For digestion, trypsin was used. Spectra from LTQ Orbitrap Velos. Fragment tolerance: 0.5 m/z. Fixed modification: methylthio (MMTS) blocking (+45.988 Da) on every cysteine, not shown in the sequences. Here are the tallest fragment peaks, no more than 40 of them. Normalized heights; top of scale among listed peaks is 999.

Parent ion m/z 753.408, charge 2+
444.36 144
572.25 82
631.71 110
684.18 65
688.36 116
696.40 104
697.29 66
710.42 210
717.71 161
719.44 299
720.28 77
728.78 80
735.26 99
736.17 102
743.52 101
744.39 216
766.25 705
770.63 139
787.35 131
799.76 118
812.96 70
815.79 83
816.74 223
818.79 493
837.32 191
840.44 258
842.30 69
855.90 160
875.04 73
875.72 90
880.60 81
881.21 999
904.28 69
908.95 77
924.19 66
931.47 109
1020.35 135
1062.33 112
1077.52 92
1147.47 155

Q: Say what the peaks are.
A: {"y4": 444.36, "y5": 572.25, "y6": 719.44, "y7": 818.79, "y8": 931.47, "y10": 1147.47, "y12 2+": 696.40, "b6": 688.36, "b7": 787.35, "b9": 1062.33, "p-H2O 2+": 744.39, "y6 iso1": 720.28}

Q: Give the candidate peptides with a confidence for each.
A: NPFSELVFQSPIK - 0.90

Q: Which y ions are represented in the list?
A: y4, y5, y6, y7, y8, y10 and y12.

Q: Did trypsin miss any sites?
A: No.

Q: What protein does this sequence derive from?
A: Uncharacterized protein (BEMITA_LOCUS6233, A0A9P0G0C9), residues 501 to 513.

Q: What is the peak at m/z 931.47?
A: The identity of the m/z 931.47 peak is y8: the last 8 residues (LVFQSPIK), charge 1+.